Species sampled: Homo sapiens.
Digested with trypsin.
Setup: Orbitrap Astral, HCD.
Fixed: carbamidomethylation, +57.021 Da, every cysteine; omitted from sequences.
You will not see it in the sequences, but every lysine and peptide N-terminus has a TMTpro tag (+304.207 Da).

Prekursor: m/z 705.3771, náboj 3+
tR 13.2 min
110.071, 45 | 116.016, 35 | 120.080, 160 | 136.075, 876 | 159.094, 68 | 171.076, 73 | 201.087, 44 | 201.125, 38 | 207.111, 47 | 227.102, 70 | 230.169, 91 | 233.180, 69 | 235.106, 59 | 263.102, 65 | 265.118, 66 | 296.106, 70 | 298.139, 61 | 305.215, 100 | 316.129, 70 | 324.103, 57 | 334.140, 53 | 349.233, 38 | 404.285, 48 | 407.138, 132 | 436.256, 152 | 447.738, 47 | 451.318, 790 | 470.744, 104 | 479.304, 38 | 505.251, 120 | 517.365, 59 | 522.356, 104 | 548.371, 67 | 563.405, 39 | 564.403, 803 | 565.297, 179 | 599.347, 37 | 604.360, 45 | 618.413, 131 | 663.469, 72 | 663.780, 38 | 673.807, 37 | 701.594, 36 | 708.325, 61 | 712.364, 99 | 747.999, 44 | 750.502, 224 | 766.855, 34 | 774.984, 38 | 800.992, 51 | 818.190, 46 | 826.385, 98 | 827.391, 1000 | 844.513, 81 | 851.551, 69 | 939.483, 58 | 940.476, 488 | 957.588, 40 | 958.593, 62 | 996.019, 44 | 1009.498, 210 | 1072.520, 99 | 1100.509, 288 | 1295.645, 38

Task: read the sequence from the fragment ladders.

The precursor has m/z 705.3771 and charge 3+, which gives a neutral mass of 2113.109 Da.

y series, reading in from the C-terminus, initial value water plus a proton (19.018):
y1 451.318: +432.300 = K(+304.21)
y2 564.403: +113.085 = L/I
y3 663.469: +99.066 = V
y4 750.502: +87.033 = S
y5 851.551: +101.049 = T
Step from the last y ion to MH+: 1262.57 = an unread stretch

b series from the N-terminal end, starting value H+ (1.007):
b1 436.256: +435.249 = M with the terminal +304.21
b2 565.297: +129.041 = E
b3 712.364: +147.067 = F
b4 827.391: +115.027 = D
b5 940.476: +113.085 = L/I
b6 1100.509: +160.033 = C(+57.02)

Joining the ladders at b 1100.509 and y 851.551: 163.06 = Y

MEFDICYTSVLK, calculated mass 2113.108 Da, is the peptide that was matched. These steps cannot tell L from I.

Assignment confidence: 99%
Ions assigned: 120.080 -> F immonium, 136.075 -> Y immonium, 235.106 -> int. FD-CO, 263.102 -> int. FD, 265.118 -> int. YT, 296.106 -> int. CY-CO, 305.215 -> tag ion, 324.103 -> int. CY, 436.256 -> b1, 451.318 -> y1, 564.403 -> y2, 565.297 -> b2, 663.469 -> y3, 712.364 -> b3, 750.502 -> y4, 827.391 -> b4, 851.551 -> y5, 940.476 -> b5, 1100.509 -> b6